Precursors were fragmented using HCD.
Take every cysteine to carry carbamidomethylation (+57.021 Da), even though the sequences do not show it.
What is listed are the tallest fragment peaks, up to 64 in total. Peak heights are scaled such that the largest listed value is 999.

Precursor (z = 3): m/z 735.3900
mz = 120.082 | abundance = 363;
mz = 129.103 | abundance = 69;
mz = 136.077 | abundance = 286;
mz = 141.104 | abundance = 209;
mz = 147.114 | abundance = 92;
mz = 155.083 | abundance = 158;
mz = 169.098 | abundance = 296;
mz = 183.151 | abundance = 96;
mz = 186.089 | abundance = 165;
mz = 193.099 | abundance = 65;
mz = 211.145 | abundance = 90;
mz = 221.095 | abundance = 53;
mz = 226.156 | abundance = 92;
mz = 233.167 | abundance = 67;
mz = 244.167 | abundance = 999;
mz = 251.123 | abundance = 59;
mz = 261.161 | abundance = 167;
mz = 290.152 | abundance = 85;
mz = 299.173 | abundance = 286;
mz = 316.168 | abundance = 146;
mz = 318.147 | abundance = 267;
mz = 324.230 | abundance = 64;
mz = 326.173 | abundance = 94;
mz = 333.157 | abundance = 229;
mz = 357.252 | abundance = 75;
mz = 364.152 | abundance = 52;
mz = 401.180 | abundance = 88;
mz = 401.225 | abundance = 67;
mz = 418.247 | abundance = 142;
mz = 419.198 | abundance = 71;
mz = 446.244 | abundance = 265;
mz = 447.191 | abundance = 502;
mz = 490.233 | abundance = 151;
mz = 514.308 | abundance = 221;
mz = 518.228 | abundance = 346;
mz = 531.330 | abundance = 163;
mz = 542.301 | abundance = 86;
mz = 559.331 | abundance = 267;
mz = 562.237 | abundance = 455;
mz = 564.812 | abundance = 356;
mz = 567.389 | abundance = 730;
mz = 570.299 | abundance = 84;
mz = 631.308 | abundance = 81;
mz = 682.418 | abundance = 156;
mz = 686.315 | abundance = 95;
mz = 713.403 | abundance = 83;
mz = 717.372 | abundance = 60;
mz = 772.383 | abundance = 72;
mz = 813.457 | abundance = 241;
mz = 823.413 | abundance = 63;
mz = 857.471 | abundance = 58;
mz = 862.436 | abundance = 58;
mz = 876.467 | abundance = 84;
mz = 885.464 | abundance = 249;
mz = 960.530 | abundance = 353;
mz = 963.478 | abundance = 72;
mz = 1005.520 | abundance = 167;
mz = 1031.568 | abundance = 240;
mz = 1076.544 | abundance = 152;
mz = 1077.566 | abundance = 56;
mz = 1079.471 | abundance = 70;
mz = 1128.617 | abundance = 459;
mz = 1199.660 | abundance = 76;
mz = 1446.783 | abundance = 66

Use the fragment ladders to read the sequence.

The neutral mass of the precursor (m/z 735.3900, 3+) is 2203.148 Da.

Start at 19.018 (water plus a proton) and follow the y series from the C-terminus:
y1 147.114: +128.096 = K
y2 244.167: +97.053 = P
y3 357.252: +113.085 = L/I
y5 567.389: +210.137 = perhaps L/I + P (order unknown)
y6 682.418: +115.029 = D
y7 813.457: +131.039 = M
y8 960.530: +147.073 = F
y9 1031.568: +71.038 = A
y10 1128.617: +97.049 = P
y11 1199.660: +71.043 = A
Intact peptide (MH+) less the final y ion: 1004.50 = residues not identified by this step

From a start of one proton (1.007), the b ions read from the N-terminal end:
b(n) 299.173: +298.166 = residues not identified by this step
b(n) 446.244: +147.071 = F
b(n) 559.331: +113.087 = L/I
b(n) 713.403: +154.072 = perhaps G + P (order unknown)
b(n) 876.467: +163.064 = Y
b(n) 1005.520: +129.053 = E
b(n) 1076.544: +71.024 = A

So far the sequence reads <298.166>FL<154.072>YEAPAFMD<210.137>LPK, with masses in place of the unread parts. L is written for L/I.

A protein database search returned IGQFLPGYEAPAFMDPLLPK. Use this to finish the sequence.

The gap of 298.166 is IGQ, calculated 298.164.
The gap of 154.072 is PG, calculated 154.074.
The gap of 210.137 is PL, calculated 210.137.
Whole peptide: calculated 2203.139 Da, measured 2203.148.

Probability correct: 99%
Peak annotations: 147.114: y1 | 244.167: y2 | 357.252: y3 | 567.389: y5 | 682.418: y6 | 813.457: y7 | 960.530: y8 | 1031.568: y9 | 1128.617: y10 | 564.812: y10(2+) | 1199.660: y11 | 823.413: y15(2+) | 299.173: b3 | 446.244: b4 | 559.331: b5 | 713.403: b7 | 876.467: b8 | 1005.520: b9 | 1076.544: b10 | 129.103: y1-H2O | 226.156: y2-H2O | 542.301: b5-NH3 | 418.247: a4 | 531.330: a5 | 141.104: internal AP-CO | 155.083: internal PG | 169.098: internal AP | 183.151: internal LP-CO | 186.089: internal GQ | 193.099: internal GY-CO | 211.145: internal LP | 221.095: internal GY | 233.167: internal FL-CO | 261.161: internal FL | 316.168: internal PAF | 318.147: internal PGY | 324.230: internal PLL | 326.173: internal DPL | 333.157: internal GQF | 364.152: internal YEA | 447.191: internal PGYE | 518.228: internal PGYEA | 562.237: internal PAFMD | 120.082: imm(F) | 136.077: imm(Y)